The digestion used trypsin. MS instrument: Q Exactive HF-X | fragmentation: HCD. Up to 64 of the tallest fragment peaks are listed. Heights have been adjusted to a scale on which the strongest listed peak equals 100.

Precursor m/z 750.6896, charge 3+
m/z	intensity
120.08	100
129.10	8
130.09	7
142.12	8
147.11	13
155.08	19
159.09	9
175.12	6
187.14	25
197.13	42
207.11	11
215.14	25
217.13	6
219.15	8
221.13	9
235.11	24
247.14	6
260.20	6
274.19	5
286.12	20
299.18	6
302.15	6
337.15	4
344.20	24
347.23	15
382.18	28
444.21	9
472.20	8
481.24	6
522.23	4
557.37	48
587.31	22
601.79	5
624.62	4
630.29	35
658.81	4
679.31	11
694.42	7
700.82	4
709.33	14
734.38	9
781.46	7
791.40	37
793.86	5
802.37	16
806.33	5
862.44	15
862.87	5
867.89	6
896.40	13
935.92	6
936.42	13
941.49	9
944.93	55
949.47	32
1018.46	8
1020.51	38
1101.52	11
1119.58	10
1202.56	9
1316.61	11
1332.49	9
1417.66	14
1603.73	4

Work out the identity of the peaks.
imm F 120.08, y(1)-H2O 129.10, y(1)-NH3 130.09, y(1) 147.11, int PG 155.08, imm W 159.09, a(2) 187.14, b(2)-H2O 197.13, b(2) 215.14, y(2) 260.20, int PGM 286.12, int FPG 302.15, b(3)-H2O 344.20, y(3) 347.23, int PGMW 472.20, y(5) 557.37, y(10)++ 601.79, y(16)+++ 630.29, y(11)++ 658.81, y(17)+++ 679.31, y(6) 694.42, y(12)-NH3++ 700.82, y(12)++ 709.33, y(7) 781.46, y(13)-NH3++ 793.86, y(13)++ 802.37, y(14)++ 867.89, y(15)++ 896.40, y(16)-H2O++ 935.92, y(16)-NH3++ 936.42, y(8) 941.49, y(16)++ 944.93, y(17)++ 1018.46, y(9) 1101.52, y(10) 1202.56, y(11) 1316.61, y(12) 1417.66, y(13) 1603.73

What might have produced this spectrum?
ITFPGMWTNTC(cam)C(cam)SHPLSIK
Assignment confidence: firm, 99%
Other possibilities: n/a
Probably co-isolated: SFFVASAGFPSEVR (2+, m/z 750.88): y(1) 175.12, b(2) 235.11, y(2) 274.19, b(3) 382.18, b(4) 481.24, y(5) 587.31, y(6) 734.38, y(7) 791.40, y(8) 862.44, y(9) 949.47, y(10) 1020.51, y(11) 1119.58